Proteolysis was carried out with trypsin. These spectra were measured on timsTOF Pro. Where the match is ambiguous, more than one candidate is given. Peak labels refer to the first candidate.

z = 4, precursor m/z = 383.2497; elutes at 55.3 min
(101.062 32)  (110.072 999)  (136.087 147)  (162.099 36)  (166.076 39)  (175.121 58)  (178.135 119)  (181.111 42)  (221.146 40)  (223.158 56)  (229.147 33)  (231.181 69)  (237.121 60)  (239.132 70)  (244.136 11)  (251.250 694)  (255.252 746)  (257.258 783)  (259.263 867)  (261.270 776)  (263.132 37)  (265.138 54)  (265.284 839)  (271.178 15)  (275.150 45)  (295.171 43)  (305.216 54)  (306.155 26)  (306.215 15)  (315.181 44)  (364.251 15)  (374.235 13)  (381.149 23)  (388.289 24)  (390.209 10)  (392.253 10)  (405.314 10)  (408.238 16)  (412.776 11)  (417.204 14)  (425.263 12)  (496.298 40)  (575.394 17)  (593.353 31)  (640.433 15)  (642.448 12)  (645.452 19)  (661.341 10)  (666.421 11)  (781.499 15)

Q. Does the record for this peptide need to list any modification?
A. Yes, report a TMTpro tag on the N-terminus and a TMTpro tag on K2.

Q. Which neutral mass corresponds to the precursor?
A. Take the m/z, subtract 1.00728, multiply what remains by 4, and you get 1528.970 Da.

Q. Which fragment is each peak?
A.
| m/z | ion |
|---|---|
| 175.121 | y1 |
| 425.263 | y3 |
| 496.298 | y4 |
| 593.353 | y5 |
| 392.253 | b1 |
| 412.776 | b2(2+) |
| 271.178 | y2-NH3 |
| 408.238 | y3-NH3 |
| 364.251 | a1 |
| 110.072 | immonium H |
| 305.216 | tag ion |

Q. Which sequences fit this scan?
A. [TMTpro]-SK[TMTpro]IPAHLR
Estimated probability: 99%